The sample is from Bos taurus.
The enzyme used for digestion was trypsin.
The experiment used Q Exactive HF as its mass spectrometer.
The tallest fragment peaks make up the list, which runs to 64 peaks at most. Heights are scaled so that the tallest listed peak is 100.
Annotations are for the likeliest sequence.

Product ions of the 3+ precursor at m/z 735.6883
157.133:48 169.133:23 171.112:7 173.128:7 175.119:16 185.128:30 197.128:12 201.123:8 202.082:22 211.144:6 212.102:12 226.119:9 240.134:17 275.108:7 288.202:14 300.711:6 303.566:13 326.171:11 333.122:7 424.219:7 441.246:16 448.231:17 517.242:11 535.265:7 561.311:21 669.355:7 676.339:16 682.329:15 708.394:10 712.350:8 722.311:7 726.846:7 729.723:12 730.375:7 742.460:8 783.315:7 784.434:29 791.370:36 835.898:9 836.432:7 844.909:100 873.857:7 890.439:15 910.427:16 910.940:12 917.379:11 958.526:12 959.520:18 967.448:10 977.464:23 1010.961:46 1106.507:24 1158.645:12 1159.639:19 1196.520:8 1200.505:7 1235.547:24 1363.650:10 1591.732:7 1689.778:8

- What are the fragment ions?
  157.133 [a2], 169.133 [PV-28 internal], 173.128 [LS-28 internal], 175.119 [y1], 185.128 [b2], 197.128 [PV internal], 201.123 [LS internal], 202.082 [SN internal], 326.171 [PVE internal], 333.122 [SNM internal], 448.231 [y3], 517.242 [b5], 561.311 [y4], 676.339 [y5], 682.329 [y11^2], 712.350 [PVEKEE internal], 791.370 [y6], 835.898 [y14-18^2], 844.909 [y14^2], 890.439 [y7], 910.427 [y15^2], 967.448 [y16^2], 977.464 [y8], 1010.961 [y17^2], 1106.507 [y9], 1235.547 [y10], 1363.650 [y11], 1591.732 [y13]

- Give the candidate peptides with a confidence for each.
  ALSNMPVEKEESVDDIWSR (confidence 0.99)

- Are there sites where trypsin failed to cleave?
  1, namely after K9.